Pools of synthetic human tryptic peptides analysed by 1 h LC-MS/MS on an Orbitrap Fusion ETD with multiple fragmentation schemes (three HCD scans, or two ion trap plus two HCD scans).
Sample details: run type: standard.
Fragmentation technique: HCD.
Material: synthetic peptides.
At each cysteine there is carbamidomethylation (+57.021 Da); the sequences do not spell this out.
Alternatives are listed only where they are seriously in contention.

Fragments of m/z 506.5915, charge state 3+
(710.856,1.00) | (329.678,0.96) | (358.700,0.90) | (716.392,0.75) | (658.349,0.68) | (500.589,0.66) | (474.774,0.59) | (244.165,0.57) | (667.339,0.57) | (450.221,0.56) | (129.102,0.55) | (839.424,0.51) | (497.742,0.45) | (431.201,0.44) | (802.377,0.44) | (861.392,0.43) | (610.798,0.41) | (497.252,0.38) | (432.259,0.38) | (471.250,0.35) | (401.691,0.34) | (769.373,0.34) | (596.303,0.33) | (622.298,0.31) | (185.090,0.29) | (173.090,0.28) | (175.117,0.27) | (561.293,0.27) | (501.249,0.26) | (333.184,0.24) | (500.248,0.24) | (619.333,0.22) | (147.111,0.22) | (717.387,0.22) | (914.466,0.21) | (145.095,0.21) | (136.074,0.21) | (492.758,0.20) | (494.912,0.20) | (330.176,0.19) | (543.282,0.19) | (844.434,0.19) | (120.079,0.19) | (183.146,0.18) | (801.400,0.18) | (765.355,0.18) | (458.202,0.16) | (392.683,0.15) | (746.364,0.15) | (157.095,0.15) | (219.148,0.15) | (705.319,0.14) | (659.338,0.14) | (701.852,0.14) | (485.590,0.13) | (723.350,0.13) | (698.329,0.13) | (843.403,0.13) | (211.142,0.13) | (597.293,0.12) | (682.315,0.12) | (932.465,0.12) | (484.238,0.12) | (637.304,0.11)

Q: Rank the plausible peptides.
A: PSLCKSEPLTTER - 99%

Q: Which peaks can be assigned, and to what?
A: 175.117 [y1], 619.333 [y5], 716.392 [y6], 358.700 [y6^2], 932.465 [y8], 610.798 [y10^2], 667.339 [y11^2], 710.856 [y12^2], 185.090 [b2], 458.202 [b4], 802.377 [b7], 401.691 [b7^2], 450.221 [b8^2], 914.466 [y8-18], 701.852 [y12-18^2], 392.683 [b7-18^2], 157.095 [a2], 500.589 [prec-18^3]

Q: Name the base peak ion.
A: The annotation at m/z 710.856 is y12^2, which stands for the last 12 residues (SLCKSEPLTTER), charge 2+.